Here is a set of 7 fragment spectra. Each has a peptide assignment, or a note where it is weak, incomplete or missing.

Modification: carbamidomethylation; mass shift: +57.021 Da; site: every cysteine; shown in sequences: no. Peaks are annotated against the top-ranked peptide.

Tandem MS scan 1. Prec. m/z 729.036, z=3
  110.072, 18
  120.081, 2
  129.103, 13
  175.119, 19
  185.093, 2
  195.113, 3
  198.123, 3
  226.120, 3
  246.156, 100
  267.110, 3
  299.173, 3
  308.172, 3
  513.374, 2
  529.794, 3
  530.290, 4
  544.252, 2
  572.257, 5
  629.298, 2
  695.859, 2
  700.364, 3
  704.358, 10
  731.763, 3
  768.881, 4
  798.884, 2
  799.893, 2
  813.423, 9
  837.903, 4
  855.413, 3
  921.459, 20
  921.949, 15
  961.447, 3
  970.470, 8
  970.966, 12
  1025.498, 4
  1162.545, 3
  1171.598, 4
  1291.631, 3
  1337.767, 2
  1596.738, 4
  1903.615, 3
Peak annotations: 110.072 (imm H), 175.119 (y(1)), 198.123 (b(2)-18), 226.120 (int(QP)), 246.156 (y(2)), 267.110 (int(HE)), 529.794 (y(9)^2), 572.257 (y(5)-17), 695.859 (y(12)-17^2), 704.358 (y(12)^2), 768.881 (y(13)^2), 921.459 (y(16)^2), 970.470 (b(17)^2), 970.966 (b(17)^2 13C)
Best match: KSQPAHEHPDVLTRPMDAR
P(correct): 0.90

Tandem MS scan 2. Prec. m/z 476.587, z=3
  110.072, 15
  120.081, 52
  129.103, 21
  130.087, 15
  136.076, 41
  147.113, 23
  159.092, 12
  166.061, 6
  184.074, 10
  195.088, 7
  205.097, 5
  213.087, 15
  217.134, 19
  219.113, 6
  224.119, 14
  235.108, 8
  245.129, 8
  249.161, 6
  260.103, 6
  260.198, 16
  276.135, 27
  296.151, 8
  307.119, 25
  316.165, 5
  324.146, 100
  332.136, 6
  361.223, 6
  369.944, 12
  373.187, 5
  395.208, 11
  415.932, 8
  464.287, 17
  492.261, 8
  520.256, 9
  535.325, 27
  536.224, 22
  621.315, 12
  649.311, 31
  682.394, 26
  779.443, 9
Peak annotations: 110.072 (imm H), 120.081 (imm F), 129.103 (y(1)-18), 130.087 (y(1)-17), 147.113 (y(1)), 159.092 (imm W), 205.097 (int(GF)), 213.087 (int(PD)), 217.134 (int(PF-28)), 219.113 (int(FA)), 245.129 (int(PF)), 260.198 (y(2)), 276.135 (int(FAG)), 296.151 (a(2)), 316.165 (int(PFA)), 324.146 (b(2)), 373.187 (int(PFAG)), 464.287 (y(4)), 520.256 (int(PFAGF)), 535.325 (y(5)), 536.224 (b(4)), 621.315 (a(5)), 649.311 (b(5)), 682.394 (y(6)), 779.443 (y(7))
Best match: WHPDIPFAGFIK
P(correct): 0.99

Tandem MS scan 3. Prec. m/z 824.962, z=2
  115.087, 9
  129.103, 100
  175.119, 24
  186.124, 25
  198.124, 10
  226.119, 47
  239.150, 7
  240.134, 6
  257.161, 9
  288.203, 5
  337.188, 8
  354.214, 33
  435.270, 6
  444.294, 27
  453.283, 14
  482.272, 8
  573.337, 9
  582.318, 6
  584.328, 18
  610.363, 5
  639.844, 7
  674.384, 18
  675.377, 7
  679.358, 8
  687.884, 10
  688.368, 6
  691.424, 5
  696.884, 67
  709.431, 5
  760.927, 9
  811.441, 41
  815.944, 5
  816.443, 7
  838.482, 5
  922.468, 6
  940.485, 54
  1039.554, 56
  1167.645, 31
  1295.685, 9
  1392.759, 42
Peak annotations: 175.119 (y(1)), 186.124 (int(GK)), 198.124 (int(PQ-28)), 226.119 (int(PQ)), 239.150 (b(3)-18), 240.134 (b(3)-17), 257.161 (b(3)), 288.203 (y(2)), 337.188 (b(4)-17), 354.214 (b(4)), 444.294 (y(4)), 453.283 (int(PQKV)), 482.272 (b(5)), 573.337 (y(5)), 584.328 (y(10)^2), 610.363 (b(6)), 639.844 (y(11)-17^2), 674.384 (y(6)), 687.884 (y(12)-18^2), 688.368 (y(12)-17^2), 691.424 (b(7)-18), 696.884 (y(12)^2), 709.431 (b(7)), 760.927 (y(13)^2), 811.441 (y(7)), 816.443 (p-17^2), 838.482 (b(8)), 922.468 (y(8)-18), 940.485 (y(8)), 1039.554 (y(9)), 1167.645 (y(10)), 1392.759 (y(12))
Best match: AGKPQKVEHTEGVLR
P(correct): 0.99

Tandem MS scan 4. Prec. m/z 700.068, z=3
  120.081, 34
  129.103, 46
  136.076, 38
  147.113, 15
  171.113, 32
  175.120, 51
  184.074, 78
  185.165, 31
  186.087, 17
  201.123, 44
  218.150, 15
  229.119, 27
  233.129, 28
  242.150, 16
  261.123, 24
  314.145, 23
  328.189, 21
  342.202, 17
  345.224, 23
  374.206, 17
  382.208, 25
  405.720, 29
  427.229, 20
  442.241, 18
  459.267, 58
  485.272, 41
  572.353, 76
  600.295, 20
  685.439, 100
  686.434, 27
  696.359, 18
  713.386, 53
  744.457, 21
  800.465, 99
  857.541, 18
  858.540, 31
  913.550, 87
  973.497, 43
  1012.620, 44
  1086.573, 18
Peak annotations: 136.076 (imm Y), 171.113 (int(GL)), 175.120 (y(1)), 201.123 (a(2)), 229.119 (b(2)), 233.129 (int(PY-28)), 261.123 (int(PY)), 328.189 (int(VLD)), 342.202 (int(LDL)), 345.224 (y(3)), 374.206 (int(LPY)), 405.720 (b(7)^2), 442.241 (y(4)-17), 459.267 (y(4)), 485.272 (b(4)), 572.353 (y(5)), 600.295 (b(5)), 685.439 (y(6)), 696.359 (b(6)-17), 713.386 (b(6)), 800.465 (y(7)), 913.550 (y(8)), 973.497 (b(8)), 1012.620 (y(9)), 1086.573 (b(9))
Best match: DIKQDLPYLVLDLLNGLR
P(correct): 0.99

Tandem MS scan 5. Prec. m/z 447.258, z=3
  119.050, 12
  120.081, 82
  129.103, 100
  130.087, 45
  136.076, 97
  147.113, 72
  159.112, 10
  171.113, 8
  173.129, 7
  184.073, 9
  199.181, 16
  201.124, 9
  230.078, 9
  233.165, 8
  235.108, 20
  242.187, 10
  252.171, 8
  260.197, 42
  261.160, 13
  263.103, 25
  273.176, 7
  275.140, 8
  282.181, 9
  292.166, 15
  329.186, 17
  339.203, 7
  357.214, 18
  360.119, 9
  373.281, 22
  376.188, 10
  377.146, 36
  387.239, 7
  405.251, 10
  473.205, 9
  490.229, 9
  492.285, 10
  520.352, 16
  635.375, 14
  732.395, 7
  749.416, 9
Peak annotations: 120.081 (imm F), 129.103 (y(1)-18), 130.087 (y(1)-17), 136.076 (imm Y), 147.113 (y(1)), 173.129 (int(LS-28)), 201.124 (int(LS)), 230.078 (int(ND)), 233.165 (int(FL-28)), 235.108 (int(DF-28)), 242.187 (y(2)-18), 260.197 (y(2)), 261.160 (int(FL)), 263.103 (int(DF)), 275.140 (b(2)-17), 292.166 (b(2)), 373.281 (y(3)), 376.188 (int(DFL)), 377.146 (int(NDF)), 387.239 (b(3)-18), 405.251 (b(3)), 490.229 (int(NDFL)), 492.285 (b(4)), 520.352 (y(4)), 635.375 (y(5)), 732.395 (y(6)-17), 749.416 (y(6))
Best match: YKLSVNDFLIK
P(correct): 0.99

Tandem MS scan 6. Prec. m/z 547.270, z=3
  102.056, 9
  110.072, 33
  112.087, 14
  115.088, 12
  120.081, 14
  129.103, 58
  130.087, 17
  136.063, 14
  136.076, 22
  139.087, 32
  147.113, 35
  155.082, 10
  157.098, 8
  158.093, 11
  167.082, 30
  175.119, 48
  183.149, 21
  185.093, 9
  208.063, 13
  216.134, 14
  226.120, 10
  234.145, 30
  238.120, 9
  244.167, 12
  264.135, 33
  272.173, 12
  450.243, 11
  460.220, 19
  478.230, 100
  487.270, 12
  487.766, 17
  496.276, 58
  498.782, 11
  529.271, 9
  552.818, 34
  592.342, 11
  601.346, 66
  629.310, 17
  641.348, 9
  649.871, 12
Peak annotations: 112.087 (imm R-17), 158.093 (y(1)-17), 175.119 (y(1)), 264.135 (y(5)-17^2), 272.173 (y(2)), 487.270 (y(9)-18^2), 487.766 (y(9)-17^2), 496.276 (y(9)^2), 552.818 (y(10)^2), 592.342 (y(11)-18^2), 601.346 (y(11)^2), 649.871 (y(12)^2)
Best match: SSS[Phospho]PPLPPRPQSGPR
P(correct): 0.60
Next best: SS[Phospho]SPPLPPRPQSGPR (0.20); S[Phospho]SSPPLPPRPQSGPR (0.20)
The doubt is over which residue is modified.

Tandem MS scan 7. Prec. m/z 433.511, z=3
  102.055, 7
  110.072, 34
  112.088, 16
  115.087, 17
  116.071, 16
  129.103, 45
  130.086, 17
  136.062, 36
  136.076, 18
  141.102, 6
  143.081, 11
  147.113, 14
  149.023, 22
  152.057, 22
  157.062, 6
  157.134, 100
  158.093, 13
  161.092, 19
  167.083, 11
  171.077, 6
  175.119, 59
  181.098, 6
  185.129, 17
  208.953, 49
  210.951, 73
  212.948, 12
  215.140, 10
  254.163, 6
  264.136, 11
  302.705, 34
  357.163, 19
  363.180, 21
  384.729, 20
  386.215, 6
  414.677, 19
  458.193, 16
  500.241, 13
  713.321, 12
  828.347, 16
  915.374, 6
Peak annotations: 110.072 (imm H), 112.088 (imm R-17), 157.134 (a(2)), 158.093 (y(1)-17), 175.119 (y(1)), 185.129 (b(2)), 215.140 (int(IT)), 357.163 (y(7)-98^2), 363.180 (y(3)), 414.677 (y(8)-98^2), 458.193 (y(9)-98^2), 500.241 (y(4)), 713.321 (y(7)-98), 828.347 (y(8)-98), 915.374 (y(9)-98)
Best match: AITSDS[Phospho]GSHGMR
P(correct): 0.70
Next best: AITSDSGS[Phospho]HGMR (0.25)
The doubt is over which residue is modified.

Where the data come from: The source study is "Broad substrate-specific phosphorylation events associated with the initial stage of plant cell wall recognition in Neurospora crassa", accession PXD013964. Organism(s): Neurospora crassa. The digest was prepared with trypsin. Spectra were acquired on Q Exactive.